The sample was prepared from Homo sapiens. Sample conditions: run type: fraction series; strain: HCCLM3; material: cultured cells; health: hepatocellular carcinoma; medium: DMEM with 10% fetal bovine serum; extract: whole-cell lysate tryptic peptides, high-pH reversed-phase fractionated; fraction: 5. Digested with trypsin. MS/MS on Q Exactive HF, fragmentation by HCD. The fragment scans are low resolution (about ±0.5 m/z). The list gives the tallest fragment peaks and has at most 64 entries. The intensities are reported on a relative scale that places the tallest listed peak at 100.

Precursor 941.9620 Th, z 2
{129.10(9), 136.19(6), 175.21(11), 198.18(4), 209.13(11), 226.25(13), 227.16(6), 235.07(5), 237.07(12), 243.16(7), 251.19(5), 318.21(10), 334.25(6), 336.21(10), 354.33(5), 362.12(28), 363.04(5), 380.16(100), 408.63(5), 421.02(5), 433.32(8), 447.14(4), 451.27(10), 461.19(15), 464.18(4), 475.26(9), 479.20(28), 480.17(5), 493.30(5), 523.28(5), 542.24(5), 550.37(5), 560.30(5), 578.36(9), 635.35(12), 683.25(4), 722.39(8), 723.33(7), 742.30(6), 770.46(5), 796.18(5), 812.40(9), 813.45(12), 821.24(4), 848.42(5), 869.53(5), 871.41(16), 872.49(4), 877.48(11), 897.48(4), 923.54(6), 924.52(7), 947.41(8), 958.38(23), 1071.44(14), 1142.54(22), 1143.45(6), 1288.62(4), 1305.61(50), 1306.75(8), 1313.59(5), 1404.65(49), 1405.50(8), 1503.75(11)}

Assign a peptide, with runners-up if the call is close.
ELHVVYALSHVC(cam)GQDR
Est. probability: 99%

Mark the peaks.
136.19 Imm-Y, 175.21 y1, 243.16 b2, 362.12 b3-18, 363.04 b3-18 M+1, 380.16 b3, 451.27 a4, 461.19 b4-18, 475.26 y4, 479.20 b4, 480.17 b4 M+1, 550.37 a5, 560.30 b5-18, 578.36 b5, 635.35 y5, 812.40 b7, 871.41 y7, 872.49 y7 M+1, 877.48 y15^2, 897.48 a8, 958.38 y8, 1071.44 y9, 1142.54 y10, 1143.45 y10 M+1, 1288.62 y11-17, 1305.61 y11, 1306.75 y11 M+1, 1404.65 y12, 1405.50 y12 M+1, 1503.75 y13

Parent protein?
Ras GTPase-activating protein 1 (RASA1, P20936), residues 734 to 749.

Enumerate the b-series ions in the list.
b2, b3, b4, b5 and b7.

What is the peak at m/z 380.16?
At m/z 380.16 the ion is b3, which denotes the first 3 residues (ELH), charge 1+.

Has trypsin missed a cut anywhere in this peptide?
There are none.